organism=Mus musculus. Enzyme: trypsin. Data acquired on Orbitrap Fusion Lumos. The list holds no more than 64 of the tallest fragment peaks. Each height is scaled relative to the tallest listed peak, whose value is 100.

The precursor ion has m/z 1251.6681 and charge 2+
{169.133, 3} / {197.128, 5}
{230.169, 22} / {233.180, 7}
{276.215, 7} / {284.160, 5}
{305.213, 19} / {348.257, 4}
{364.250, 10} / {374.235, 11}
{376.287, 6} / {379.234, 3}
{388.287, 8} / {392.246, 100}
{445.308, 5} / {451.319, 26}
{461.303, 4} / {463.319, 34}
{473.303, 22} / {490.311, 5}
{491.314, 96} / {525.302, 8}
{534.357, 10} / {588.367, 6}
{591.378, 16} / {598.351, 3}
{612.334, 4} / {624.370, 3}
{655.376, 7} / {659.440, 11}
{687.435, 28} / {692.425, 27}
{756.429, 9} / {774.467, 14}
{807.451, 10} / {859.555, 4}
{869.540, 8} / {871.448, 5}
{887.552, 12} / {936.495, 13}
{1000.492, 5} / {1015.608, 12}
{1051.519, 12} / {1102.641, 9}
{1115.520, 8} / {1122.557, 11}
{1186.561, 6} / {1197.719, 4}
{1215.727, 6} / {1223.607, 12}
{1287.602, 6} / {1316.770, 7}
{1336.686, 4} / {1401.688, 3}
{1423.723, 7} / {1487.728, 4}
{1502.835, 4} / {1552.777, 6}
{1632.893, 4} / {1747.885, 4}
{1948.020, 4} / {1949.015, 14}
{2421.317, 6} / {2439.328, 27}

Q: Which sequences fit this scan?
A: (+304.21)-SVPVSLQSLTADEDTGM(+15.99)K(+304.21) [confident, 99%]

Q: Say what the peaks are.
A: VP-CO internal = 169.13; VP internal = 197.13; PVS internal = 284.16; intact tag = 305.21; a1 = 364.25; b1 = 392.25; y1 = 451.32; a2 = 463.32; b2-H2O = 473.30; b2 = 491.31; PVSLQ internal = 525.30; y2-CH4SO = 534.36; b3 = 588.37; y3-CH4SO = 591.38; y2 = 598.35; PVSLQS internal = 612.33; y3 = 655.38; a4 = 659.44; b4 = 687.44; y4-CH4SO = 692.43; y4 = 756.43; b5 = 774.47; y5-CH4SO = 807.45; a6 = 859.56; b6-H2O = 869.54; y5 = 871.45; b6 = 887.55; y6-CH4SO = 936.50; y6 = 1000.49; b7 = 1015.61; y7-CH4SO = 1051.52; b8 = 1102.64; y7 = 1115.52; y8-CH4SO = 1122.56; y8 = 1186.56; b9-H2O = 1197.72; b9 = 1215.73; y9-CH4SO = 1223.61; y9 = 1287.60; b10 = 1316.77; y10-CH4SO = 1336.69; y11-CH4SO = 1423.72; y11 = 1487.73; b12 = 1502.84; y16-CH4SO = 1948.02

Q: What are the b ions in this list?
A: b1, b2, b3, b4, b5, b6, b7, b8, b9, b10 and b12.

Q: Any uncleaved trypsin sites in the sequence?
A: The peptide contains none.

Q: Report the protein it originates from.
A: Solute carrier family 22 member 2 (Slc22a2, O70577), residues 313 to 330.

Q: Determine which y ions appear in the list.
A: y1, y2, y3, y4, y5, y6, y7, y8, y9 and y11.